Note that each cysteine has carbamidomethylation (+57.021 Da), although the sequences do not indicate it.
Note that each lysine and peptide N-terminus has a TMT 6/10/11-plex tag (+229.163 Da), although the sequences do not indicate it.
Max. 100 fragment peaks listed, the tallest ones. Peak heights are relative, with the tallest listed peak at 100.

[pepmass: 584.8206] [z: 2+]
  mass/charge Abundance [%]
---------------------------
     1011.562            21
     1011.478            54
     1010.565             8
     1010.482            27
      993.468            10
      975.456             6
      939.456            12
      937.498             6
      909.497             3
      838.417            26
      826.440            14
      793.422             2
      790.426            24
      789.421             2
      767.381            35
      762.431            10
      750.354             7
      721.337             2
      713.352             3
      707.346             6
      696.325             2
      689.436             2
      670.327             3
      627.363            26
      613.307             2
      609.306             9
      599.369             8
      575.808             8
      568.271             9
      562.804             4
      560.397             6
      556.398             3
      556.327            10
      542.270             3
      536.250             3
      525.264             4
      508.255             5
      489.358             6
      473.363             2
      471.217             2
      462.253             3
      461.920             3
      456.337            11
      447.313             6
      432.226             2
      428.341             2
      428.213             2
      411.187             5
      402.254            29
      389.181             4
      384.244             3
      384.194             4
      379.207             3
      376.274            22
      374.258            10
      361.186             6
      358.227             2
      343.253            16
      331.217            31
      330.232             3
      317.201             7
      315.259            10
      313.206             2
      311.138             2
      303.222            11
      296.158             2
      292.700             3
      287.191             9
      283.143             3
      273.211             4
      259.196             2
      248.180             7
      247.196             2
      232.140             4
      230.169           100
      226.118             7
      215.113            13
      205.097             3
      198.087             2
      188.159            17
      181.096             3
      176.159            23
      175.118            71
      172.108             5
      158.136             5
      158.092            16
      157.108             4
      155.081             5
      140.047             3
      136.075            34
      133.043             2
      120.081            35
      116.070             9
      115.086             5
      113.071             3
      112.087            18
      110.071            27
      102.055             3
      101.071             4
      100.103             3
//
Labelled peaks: 112.087 = R-NH3 immonium, 120.081 = F immonium, 136.075 = Y immonium, 157.108 = y1-H2O, 158.092 = y1-NH3, 175.118 = y1, 215.113 = y2-NH3, 226.118 = int. APG, 230.169 = tag ion, 232.140 = y2, 303.222 = a1, 331.217 = b1, 374.258 = a2, 379.207 = y3, 384.194 = y7 2+, 384.244 = b2-H2O, 389.181 = int. PGAY, 402.254 = b2, 536.250 = int. PGAYF, 542.270 = y4, 556.327 = b4, 575.808 = parent-H2O 2+, 599.369 = a5, 613.307 = y5, 627.363 = b5, 670.327 = y6, 750.354 = y7-NH3, 762.431 = a6, 767.381 = y7, 790.426 = b6, 838.417 = y8, 909.497 = a7, 937.498 = b7
Call: TAPGAYFGR
Certainty: 99%
Molecular formula: C51[13C]4H82N13[15N]O14; Matched intensity: 54%; Backbone bonds with an ion: 8 of 8; Protein: Rho GTPase-activating protein 5 (NEMVEDRAFT_v1g240750, A7RUA5); Protein positions: 1517-1525; Species: Nematostella vectensis; Precursor neutral mass: 1167.627 Da; Residues the ladder does not order: none

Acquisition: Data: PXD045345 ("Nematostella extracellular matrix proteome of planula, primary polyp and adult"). Sample source (organism): Nematostella vectensis. Conditions of this sample: material: decellularized mesoglea (extracellular matrix). Digest: trypsin. Acquired on Q Exactive.